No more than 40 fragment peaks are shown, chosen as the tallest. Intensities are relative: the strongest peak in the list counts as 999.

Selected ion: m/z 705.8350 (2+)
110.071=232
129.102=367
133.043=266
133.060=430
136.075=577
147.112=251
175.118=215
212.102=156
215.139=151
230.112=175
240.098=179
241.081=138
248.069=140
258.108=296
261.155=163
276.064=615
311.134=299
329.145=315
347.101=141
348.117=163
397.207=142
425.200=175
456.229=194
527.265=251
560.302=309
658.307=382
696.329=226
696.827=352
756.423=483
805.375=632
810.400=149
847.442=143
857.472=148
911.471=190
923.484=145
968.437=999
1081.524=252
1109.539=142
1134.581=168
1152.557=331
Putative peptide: QEAIYFMAGHSR at M+1
Confidence in the match: 0.90
Competing matches: none in contention
Elemental formula: C62H92N18O18S | Share of listed intensity explained: 56% | Backbone bonds with an ion: 8 of 11
Annotated peaks:
* 110.07 = imm. H
* 136.08 = imm. Y
* 175.12 = y1+
* 230.11 = a2+
* 240.10 = b2-H2O+
* 241.08 = b2-NH3+
* 258.11 = b2+
* 311.13 = b3-H2O+
* 329.15 = b3+
* 425.20 = b4-NH3+
* 456.23 = y4+
* 527.27 = y5+
* 658.31 = y6+
* 696.33 = precursor-H2O++
* 696.83 = precursor-NH3++
* 805.38 = y7+
* 968.44 = y8+
* 1081.52 = y9+
* 1152.56 = y10+

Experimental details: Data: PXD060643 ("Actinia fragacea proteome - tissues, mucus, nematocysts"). Sample origin: Actinia fragacea. Experimental condition: material: nematocysts; extract: SDT buffer protein extract, trypsin digest. Protease used: trypsin. Instrument used: Q Exactive HF.